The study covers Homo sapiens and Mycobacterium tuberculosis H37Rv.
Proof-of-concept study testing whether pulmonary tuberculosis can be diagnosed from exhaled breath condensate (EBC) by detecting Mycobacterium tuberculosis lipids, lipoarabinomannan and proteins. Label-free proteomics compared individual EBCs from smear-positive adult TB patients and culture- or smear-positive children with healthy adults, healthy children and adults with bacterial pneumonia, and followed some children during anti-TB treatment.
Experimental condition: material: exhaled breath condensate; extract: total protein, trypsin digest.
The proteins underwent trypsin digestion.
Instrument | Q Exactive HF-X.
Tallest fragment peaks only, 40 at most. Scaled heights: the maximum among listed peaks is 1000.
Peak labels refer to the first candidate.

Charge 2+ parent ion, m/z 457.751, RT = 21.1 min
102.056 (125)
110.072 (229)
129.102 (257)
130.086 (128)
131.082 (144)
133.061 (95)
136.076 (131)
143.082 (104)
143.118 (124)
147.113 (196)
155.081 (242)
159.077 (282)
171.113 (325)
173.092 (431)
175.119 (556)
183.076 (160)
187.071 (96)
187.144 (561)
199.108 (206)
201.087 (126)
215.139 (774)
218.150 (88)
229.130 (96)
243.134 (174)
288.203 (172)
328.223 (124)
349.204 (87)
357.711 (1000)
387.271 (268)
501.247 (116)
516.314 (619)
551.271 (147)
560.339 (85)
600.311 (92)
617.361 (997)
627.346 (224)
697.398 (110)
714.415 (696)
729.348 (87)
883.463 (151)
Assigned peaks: y6^2 at 357.71, y5 at 617.36, y6 at 714.42, y4 at 516.31, y1 at 175.12, a2 at 173.09, int PT-CO at 171.11, y3 at 387.27, int PT at 199.11, y2 at 288.20, b2-H2O at 183.08, b2 at 201.09, a1 at 102.06
ID: EAPTEVIR (99%)
Mods: none
Calculated mass: 913.4869 Da
Species: Mycobacterium tuberculosis
Neutral mass: 913.487 Da
Residues whose order the peaks leave open: E1-A2